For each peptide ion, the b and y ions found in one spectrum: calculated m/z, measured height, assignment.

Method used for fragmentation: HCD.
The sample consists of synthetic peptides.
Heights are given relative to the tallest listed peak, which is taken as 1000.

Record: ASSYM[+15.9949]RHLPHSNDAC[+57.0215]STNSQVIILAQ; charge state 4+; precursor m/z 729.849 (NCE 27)
147.08|1000 y1
218.11|670 y2
331.20|179 y3
444.28|73 y4
481.73|23 b8++
504.89|27 b13+++
528.57|69 b14+++
557.37|60 y5
581.92|45 b15+++
598.79|27 b10++
642.30|17 b11++
682.62|94 b18+++
699.32|19 b12++
711.63|357 b19+++
712.31|297 b6
754.32|403 b20+++
756.84|82 b13++
787.34|845 b21+++
792.35|215 b14++
825.04|360 b22+++
862.73|155 b23+++
872.37|144 b15++
900.43|21 b24+++
915.89|107 b16++
962.45|92 b8
966.41|88 b17++
1023.43|100 b18++
1066.95|21 b19++
1130.98|174 b20++
1180.51|268 b21++
1237.05|208 b22++
1293.59|54 b23++

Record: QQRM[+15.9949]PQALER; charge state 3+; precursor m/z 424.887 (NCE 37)
175.12|816 y1
207.12|12 b3++
209.13|12 y3++
257.12|15 b2
280.63|17 b4++
304.16|203 y2
329.16|61 b5++
357.20|49 y6++
413.23|71 b3
417.25|443 y3
488.28|1000 y4
508.77|66 y8++
560.26|27 b4
616.34|162 y5
657.31|36 b5
713.39|266 y6

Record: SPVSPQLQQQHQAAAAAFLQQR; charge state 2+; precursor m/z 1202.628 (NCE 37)
175.12|247 y1
185.09|113 b2
284.16|135 b3
371.19|149 b4
431.24|112 y3
544.32|141 y4
691.39|288 y5
762.43|155 y6
833.46|377 y7
904.50|407 y8
904.98|92 y16++
975.54|421 y9
1017.54|331 y18++
1046.57|812 y10
1061.05|268 y19++
1174.63|775 y11
1311.69|1000 y12
1439.75|423 y13
1567.81|116 y14

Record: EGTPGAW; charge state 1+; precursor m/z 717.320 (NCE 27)
276.13|35 y2
430.21|1000 y4
442.19|23 b5
513.23|190 b6
531.26|36 y5

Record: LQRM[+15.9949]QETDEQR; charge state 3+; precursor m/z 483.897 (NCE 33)
175.12|721 y1
199.63|37 b3++
242.15|125 b2
273.15|43 b4++
303.18|664 y2
324.65|55 y5++
337.18|43 b5++
398.25|83 b3
401.70|53 b6++
432.22|678 y3
452.22|45 b7++
545.29|102 b4
547.25|750 y4
604.77|558 y9++
648.29|1000 y5
668.80|753 y10++
673.35|112 b5
777.34|312 y6
802.39|53 b6
905.40|48 y7

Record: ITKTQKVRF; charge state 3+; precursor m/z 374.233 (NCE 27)
166.09|81 y1
215.14|21 b2
322.19|37 y2
389.73|62 y6++
421.26|52 y3
453.78|198 y7++
504.30|1000 y8++
549.35|51 y4
677.41|68 y5
778.46|319 y6

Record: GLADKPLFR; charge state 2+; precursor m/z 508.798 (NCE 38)
171.11|292 b2
175.12|433 y1
242.15|55 b3
266.67|30 y4++
322.19|55 y2
330.71|45 y5++
357.18|14 b4
388.23|15 y6++
423.75|51 y7++
435.27|52 y3
480.29|23 y8++
485.27|6 b5
532.32|1000 y4
660.42|405 y5
775.45|175 y6
846.48|195 y7

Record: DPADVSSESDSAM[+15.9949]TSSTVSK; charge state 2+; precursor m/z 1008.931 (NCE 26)
213.09|227 b2
234.14|177 y2
284.12|350 b3
399.15|1000 b4
498.22|669 b5
585.25|217 b6
608.33|141 y6
672.28|149 b7
709.37|155 y7
801.33|142 b8
856.41|133 y8
1014.48|290 y10
1129.50|202 y11
1216.54|528 y12
1345.58|182 y13
1432.61|251 y14
1519.64|705 y15
1733.74|135 y17

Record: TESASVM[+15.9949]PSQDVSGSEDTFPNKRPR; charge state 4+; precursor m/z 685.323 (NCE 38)
175.12|182 y1
186.13|40 y4+++
231.10|534 b2
272.17|293 y2
318.13|120 b3
384.24|208 y6++
389.17|41 b4
428.27|42 y3
457.77|86 y7++
476.20|50 b5
508.29|612 y8++
556.37|53 y4
565.81|154 y9++
575.27|71 b6
630.33|90 y10++
673.00|31 y18+++
673.84|120 y11++
702.35|387 y12++
722.30|79 b7
745.87|1000 y13++
767.46|170 y6
795.41|644 y14++
852.92|382 y15++
914.53|39 y7
916.95|229 y16++
960.46|194 y17++
1008.99|440 y18++
1015.58|133 y8

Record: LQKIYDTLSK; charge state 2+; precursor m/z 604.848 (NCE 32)
147.11|152 y1
234.14|361 y2
242.15|680 b2
347.23|74 y3
370.24|108 b3
381.21|12 b6++
420.23|9 y7++
431.74|14 b7++
448.28|312 y4
483.33|202 b4
484.28|352 y8++
548.31|86 y9++
563.30|171 y5
646.39|21 b5
726.37|734 y6
761.42|48 b6
839.45|755 y7
862.47|41 b7
967.55|1000 y8
975.55|28 b8
1062.58|21 b9
1095.60|33 y9

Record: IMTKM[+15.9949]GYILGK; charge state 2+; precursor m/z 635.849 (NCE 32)
147.11|641 y1
204.13|1000 y2
245.13|363 b2
317.22|483 y3
346.18|143 b3
430.30|120 y4
463.26|144 y8++
513.79|467 y9++
650.39|177 y6
797.42|363 y7
841.39|181 b7
925.52|178 y8
1026.57|408 y9
1157.61|159 y10

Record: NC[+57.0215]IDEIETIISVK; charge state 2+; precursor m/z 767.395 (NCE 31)
147.11|131 y1
246.18|36 y2
275.08|1000 b2
333.21|250 y3
388.16|255 b3
446.30|228 y4
503.19|69 b4
559.38|93 y5
632.23|71 b5
660.43|208 y6
789.47|396 y7
902.56|234 y8
1031.60|220 y9
1146.63|809 y10
1259.71|475 y11